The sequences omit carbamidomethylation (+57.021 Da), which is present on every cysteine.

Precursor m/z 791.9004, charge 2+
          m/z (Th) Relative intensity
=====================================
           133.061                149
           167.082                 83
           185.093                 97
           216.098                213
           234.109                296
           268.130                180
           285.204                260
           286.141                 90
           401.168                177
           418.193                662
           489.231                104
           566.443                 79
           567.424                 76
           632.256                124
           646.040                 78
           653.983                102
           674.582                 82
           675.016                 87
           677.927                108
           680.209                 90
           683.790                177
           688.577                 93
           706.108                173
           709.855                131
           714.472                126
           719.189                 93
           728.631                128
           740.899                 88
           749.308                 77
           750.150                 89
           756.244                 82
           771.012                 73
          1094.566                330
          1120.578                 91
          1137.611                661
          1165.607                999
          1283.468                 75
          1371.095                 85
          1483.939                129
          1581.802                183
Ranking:
1. RKPPTANNSQAPSTN	0.90
Formula: C64H107N23O24; Calculated mass: 1581.7859 Da; Error: +0.2 ppm; Explained intensity: 61%; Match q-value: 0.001; Protein: Serine/threonine-protein kinase tousled-like 1 (TLK1, Q9UKI8); Location: 349-363; Taxon: Homo sapiens; Cleavage: one end was not made by the enzyme
Interpreted peaks: 1165.61 [b11], 418.19 [y4], 1137.61 [a11], 1094.57 [b10], 234.11 [y2], 285.20 [b2], 216.10 [y2-H2O], 268.13 [internal PST-H2O], 401.17 [y4-NH3], 133.06 [y1], 489.23 [y5], 185.09 [internal PS], 286.14 [internal PST], 167.08 [internal PS-H2O]

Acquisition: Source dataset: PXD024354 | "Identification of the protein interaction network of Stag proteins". This sample is of Homo sapiens origin. Protease: trypsin. Measurements were performed with Q Exactive as the instrument. The software merged each recognised isotope cluster into one peak at charge 1.